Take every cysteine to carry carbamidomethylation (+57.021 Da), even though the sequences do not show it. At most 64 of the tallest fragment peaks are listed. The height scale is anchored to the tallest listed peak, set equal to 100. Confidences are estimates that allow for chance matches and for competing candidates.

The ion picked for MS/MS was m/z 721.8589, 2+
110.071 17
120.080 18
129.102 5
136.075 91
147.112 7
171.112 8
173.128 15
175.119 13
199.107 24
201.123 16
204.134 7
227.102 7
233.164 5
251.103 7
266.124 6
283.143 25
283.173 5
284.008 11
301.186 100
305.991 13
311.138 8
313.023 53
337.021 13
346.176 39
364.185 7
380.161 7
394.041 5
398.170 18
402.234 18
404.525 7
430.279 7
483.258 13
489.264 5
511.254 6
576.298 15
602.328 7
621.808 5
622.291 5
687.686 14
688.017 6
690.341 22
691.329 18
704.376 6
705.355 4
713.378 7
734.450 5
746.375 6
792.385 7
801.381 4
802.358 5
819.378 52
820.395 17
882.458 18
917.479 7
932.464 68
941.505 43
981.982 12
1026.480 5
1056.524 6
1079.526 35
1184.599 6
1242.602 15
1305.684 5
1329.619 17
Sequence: LSYFLQN(deam)SSTPGK
ID confidence: 55%
Close rivals: LSYFLQ(deam)NSSTPGK - 40%
Observed mass: 1441.703 Da
Fragment annotation (first sequence):
- 301.186: y3
- 136.075: immonium Y
- 932.464: y9
- 819.378: y8
- 346.176: b3-18
- 1079.526: y10
- 283.143: int YF-28
- 199.107: int TP
- 398.170: int SYF
- 120.080: immonium F
- 691.329: y7
- 402.234: y4
- 1329.619: y12
- 201.123: b2
- 173.128: a2
- 1242.602: y11
- 576.298: y6
- 483.258: a4
- 311.138: int YF
- 171.112: int TP-28
- 251.103: int SY
- 147.112: y1
- 364.185: b3
- 204.134: y2
- 380.161: int SYF-18
- 511.254: b4
- 129.102: y1-18
- 802.358: y8-17
- 489.264: y5
- 621.808: y11(2+)
- 283.173: y3-18
- 801.381: y8-18

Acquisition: Species sampled: Homo sapiens. Protein digestion was performed with trypsin. Fragmentation was carried out by HCD.